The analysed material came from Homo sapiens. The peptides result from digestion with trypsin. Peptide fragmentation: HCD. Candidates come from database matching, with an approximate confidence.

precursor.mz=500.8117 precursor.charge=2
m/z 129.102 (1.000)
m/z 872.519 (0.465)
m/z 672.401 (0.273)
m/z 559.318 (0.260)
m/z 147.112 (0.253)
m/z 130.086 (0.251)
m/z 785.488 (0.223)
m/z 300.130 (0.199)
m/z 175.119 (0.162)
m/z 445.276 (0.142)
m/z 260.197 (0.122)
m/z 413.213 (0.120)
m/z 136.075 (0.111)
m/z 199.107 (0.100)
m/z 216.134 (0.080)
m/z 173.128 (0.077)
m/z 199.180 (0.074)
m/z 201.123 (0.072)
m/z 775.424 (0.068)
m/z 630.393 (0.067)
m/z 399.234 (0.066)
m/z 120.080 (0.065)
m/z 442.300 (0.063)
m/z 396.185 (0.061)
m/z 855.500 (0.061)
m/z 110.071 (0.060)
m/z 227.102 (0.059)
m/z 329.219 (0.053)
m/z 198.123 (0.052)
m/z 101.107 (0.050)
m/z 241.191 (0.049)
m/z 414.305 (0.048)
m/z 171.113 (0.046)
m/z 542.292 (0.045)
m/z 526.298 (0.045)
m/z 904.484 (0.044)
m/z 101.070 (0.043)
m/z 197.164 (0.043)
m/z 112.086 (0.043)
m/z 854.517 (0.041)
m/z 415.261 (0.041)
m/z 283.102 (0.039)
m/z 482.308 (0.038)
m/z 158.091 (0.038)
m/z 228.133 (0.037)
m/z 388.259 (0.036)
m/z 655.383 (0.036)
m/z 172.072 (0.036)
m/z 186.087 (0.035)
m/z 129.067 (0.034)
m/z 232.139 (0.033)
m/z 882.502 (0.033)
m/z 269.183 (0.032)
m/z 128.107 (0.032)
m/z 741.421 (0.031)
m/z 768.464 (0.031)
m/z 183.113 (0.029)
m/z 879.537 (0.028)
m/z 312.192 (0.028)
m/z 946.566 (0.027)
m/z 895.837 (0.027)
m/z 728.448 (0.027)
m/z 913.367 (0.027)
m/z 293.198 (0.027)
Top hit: KSLINGQIK - 99%
Theoretical neutral mass: 999.6077 Da
Mass error: +1.2 ppm
Matched intensity: 75%
Source protein: Transcobalamin-1 (TCN1, P20061)
Protein positions: 200-208
Measured neutral mass: 999.609 Da
Annotation:
101.070 → Q immonium
101.107 → a1
129.102 → y1-H2O
130.086 → y1-NH3
147.112 → y1
158.091 → int(GQ-CO)
172.072 → int(NG)
173.128 → int(SL-CO)
183.113 → int(SL-H2O)
186.087 → int(GQ)
198.123 → b2-H2O
199.107 → b2-NH3
201.123 → int(SL)
216.134 → b2
228.133 → int(IN)
260.197 → y2
300.130 → int(NGQ)
312.192 → b3-NH3
329.219 → b3
388.259 → y3
413.213 → int(INGQ)
414.305 → a4
442.300 → b4
445.276 → y4
542.292 → y5-NH3
559.318 → y5
655.383 → y6-NH3
672.401 → y6
741.421 → b7
768.464 → y7-NH3
785.488 → y7
854.517 → b8
855.500 → y8-NH3
872.519 → y8